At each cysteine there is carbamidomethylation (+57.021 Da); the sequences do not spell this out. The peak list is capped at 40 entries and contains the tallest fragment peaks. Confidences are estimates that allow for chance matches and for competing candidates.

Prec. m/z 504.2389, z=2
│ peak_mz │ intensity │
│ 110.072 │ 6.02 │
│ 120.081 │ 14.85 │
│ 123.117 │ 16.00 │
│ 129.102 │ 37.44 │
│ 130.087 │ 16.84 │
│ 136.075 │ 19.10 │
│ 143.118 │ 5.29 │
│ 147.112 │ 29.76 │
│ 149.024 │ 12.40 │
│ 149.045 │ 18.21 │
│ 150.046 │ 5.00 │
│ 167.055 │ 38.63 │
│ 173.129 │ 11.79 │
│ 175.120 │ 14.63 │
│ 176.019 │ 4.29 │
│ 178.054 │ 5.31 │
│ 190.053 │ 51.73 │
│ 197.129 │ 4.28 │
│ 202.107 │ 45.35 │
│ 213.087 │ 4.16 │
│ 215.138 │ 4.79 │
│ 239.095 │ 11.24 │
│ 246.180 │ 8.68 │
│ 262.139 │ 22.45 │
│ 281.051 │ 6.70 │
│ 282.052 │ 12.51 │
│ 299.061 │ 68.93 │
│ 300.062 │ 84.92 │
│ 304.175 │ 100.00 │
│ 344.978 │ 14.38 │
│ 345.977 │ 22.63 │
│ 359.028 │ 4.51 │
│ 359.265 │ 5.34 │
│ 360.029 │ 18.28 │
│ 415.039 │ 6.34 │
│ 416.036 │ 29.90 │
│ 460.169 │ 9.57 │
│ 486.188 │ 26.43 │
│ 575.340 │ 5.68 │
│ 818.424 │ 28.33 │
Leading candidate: (+42.01)-M(+15.99)DQSEIVK, 99%
Modified residues: acetylation on the N-terminus and oxidation on M1 | Formula: C41H70N10O17S | Precursor error: -0.9 ppm | Intensity explained: 22% | Cleavages seen: 5 of 7 | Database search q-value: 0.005 | Source protein: Protein-S-isoprenylcysteine O-methyltransferase (icmt-1, Q558K8) | Position in protein: 1-8 | Species: Dictyostelium discoideum | Precursor neutral mass: 1006.463 Da
Matched peaks: 129.102 y1-H2O+; 130.087 y1-NH3+; 147.112 y1+; 190.053 b1+; 246.180 y2+; 359.265 y3+; 575.340 y5+; 818.424 y7+

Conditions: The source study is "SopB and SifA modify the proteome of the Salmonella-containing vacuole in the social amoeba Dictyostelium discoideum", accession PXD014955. The study covers Dictyostelium discoideum and Salmonella enterica subsp. enterica serovar Typhimurium str. 14028S. The sample: fraction: gel slice 2. The enzyme used for digestion was trypsin. Fragmentation was carried out by HCD, with Q Exactive as the instrument.